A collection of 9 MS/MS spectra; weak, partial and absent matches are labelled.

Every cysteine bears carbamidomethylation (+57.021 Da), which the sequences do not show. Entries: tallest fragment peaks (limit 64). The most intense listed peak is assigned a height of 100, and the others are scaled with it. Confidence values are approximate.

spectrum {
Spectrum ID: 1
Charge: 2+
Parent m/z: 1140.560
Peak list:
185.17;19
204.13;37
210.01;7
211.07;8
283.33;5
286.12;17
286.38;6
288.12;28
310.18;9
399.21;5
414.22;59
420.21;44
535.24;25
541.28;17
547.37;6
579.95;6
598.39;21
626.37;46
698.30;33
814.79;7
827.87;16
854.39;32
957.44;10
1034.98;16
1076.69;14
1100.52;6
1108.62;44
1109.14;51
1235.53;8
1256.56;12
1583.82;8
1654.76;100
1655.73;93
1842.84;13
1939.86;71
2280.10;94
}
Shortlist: {"LVKPGMPGPFCLEGVYDSEGK": "90%"}
Calculated mass: 2279.0966 Da | Bonds covered: 7 of 20 | Taxon: Nitrososphaera viennensis
Peaks accounted for:
204.13	y2
420.21	y4
535.24	y5
698.30	y6
854.39	y8
1654.76	y15
827.87	y15^2
1939.86	y18
626.37	b6
185.17	a2
2280.10	precursor
286.12	internal PGM
399.21	internal PGPF
414.22	internal KPGM

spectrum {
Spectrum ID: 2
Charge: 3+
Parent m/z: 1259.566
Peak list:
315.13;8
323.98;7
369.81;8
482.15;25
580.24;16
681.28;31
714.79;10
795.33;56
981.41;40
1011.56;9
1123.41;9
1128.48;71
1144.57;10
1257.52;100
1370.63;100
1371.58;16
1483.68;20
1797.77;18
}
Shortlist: {"QEDGSMILANDKDQGFMVNEAIIEFWNTCDGTK": "90%"}
Calculated mass: 3775.6804 Da | Bonds covered: 7 of 32 | Taxon: Nitrososphaera viennensis
Peaks accounted for:
580.24	y5
681.28	y6
795.33	y7
981.41	y8
1128.48	y9
1257.52	y10
1483.68	y12
315.13	internal NEA

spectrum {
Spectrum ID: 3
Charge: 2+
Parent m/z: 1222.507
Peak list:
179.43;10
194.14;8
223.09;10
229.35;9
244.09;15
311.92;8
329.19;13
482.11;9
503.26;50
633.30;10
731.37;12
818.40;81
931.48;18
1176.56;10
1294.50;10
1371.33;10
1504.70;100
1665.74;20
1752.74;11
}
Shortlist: {"FMNENGSCPACNMISVESSGPR": "90%"}
Calculated mass: 2443.0025 Da | Bonds covered: 7 of 21 | Taxon: Nitrososphaera viennensis
Peaks accounted for:
329.19	y3
503.26	y5
731.37	y7
818.40	y8
931.48	y9
1176.56	y11
1504.70	y14
244.09	internal NE

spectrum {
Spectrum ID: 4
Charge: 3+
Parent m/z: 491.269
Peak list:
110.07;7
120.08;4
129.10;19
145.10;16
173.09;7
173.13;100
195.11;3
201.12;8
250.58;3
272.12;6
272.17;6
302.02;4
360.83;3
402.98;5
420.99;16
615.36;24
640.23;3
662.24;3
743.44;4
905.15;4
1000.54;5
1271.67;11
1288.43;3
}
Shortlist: {"SLDGVQEKPVFPR": "90%"}
Calculated mass: 1470.7831 Da | Bonds covered: 4 of 12 | Taxon: Nitrososphaera viennensis
Peaks accounted for:
272.17	y2
615.36	y5
1000.54	y8
1271.67	y11
201.12	b2
173.13	a2
272.12	internal DGV
120.08	Imm-F

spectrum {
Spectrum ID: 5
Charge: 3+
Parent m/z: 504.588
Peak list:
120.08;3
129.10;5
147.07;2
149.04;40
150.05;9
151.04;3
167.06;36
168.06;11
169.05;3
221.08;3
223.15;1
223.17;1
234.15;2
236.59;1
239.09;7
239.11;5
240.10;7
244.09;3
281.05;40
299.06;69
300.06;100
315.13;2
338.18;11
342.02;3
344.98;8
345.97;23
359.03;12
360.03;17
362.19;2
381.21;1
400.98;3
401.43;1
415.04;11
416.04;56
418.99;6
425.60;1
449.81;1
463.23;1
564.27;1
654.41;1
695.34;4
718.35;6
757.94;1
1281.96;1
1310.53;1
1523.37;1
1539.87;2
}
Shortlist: {"THVPEPGVNEAFSK": "90%"}
Calculated mass: 1510.7416 Da | Bonds covered: 7 of 13 | Taxon: Nitrososphaera viennensis
Peaks accounted for:
234.15	y2
381.21	y3
695.34	y6
239.11	b2
338.18	b3
564.27	b5
718.35	b7
129.10	y1-H2O
120.08	Imm-F

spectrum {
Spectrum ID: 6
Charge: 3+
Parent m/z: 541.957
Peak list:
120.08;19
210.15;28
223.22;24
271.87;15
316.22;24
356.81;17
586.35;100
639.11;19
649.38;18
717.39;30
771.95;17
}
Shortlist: {"VNAFFQTVMPGLTAK": "60%"}
Peaks accounted for:
586.35	y6
717.39	y7
120.08	Imm-F

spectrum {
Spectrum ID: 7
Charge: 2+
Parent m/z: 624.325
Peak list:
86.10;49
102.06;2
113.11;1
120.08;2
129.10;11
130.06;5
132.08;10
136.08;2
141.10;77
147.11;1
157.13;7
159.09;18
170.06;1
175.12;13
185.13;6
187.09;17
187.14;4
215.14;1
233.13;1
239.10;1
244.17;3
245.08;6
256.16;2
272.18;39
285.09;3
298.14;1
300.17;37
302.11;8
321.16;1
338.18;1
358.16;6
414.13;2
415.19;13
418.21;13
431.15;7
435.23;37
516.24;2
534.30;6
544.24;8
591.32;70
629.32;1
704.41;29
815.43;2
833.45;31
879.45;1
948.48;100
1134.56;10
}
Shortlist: {"LWDEIGVPYR": "99%"}
Calculated mass: 1246.6346 Da | Bonds covered: 9 of 9 | Taxon: Nitrososphaera viennensis
Peaks accounted for:
175.12	y1
338.18	y2
435.23	y3
534.30	y4
591.32	y5
704.41	y6
833.45	y7
948.48	y8
1134.56	y9
300.17	b2
415.19	b3
544.24	b4
321.16	y2-NH3
418.21	y3-NH3
815.43	y7-H2O
272.18	a2
516.24	a4
245.08	internal DE
302.11	internal WD
358.16	internal DEI
431.15	internal WDE
86.10	Imm-L/I
102.06	Imm-E
136.08	Imm-Y
159.09	Imm-W

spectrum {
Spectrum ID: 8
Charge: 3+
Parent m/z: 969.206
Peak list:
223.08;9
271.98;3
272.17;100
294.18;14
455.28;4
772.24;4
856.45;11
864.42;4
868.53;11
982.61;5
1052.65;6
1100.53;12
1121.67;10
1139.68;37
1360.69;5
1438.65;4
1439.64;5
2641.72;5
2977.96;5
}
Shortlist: {"RLDLAVSLIASPPVIFLDEPTTGLDPR": "90%"}
Calculated mass: 2904.5961 Da | Bonds covered: 7 of 26 | Taxon: Nitrososphaera viennensis
Peaks accounted for:
272.17	y2
856.45	y8
1100.53	y10
1360.69	y12
868.53	b8
1052.65	b10
1139.68	b11
1121.67	b11-H2O
294.18	internal PPV

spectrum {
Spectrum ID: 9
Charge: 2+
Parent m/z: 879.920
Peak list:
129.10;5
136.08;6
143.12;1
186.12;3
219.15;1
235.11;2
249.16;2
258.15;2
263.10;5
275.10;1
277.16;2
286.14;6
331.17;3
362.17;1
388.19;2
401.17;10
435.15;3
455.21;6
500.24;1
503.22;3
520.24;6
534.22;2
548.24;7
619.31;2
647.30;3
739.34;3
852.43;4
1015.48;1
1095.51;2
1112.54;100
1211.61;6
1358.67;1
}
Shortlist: {"DGLDFVPYLSYNEAR": "99%"}
Calculated mass: 1757.8261 Da | Bonds covered: 7 of 14 | Taxon: Nitrososphaera viennensis
Peaks accounted for:
739.34	y6
852.43	y7
1015.48	y8
1112.54	y9
1211.61	y10
1358.67	y11
286.14	b3
401.17	b4
548.24	b5
647.30	b6
1095.51	y9-NH3
258.15	a3
520.24	a5
619.31	a6
235.11	internal DF-CO
249.16	internal YL-CO
263.10	internal DF
277.16	internal YL
362.17	internal DFV
136.08	Imm-Y

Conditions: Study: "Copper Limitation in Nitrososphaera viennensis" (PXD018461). Organism of origin: Nitrososphaera viennensis EN76. Digestion: trypsin. The data come from Q Exactive Plus. Fragment m/z values are singly charged equivalents where a charge could be assigned, and as recorded otherwise.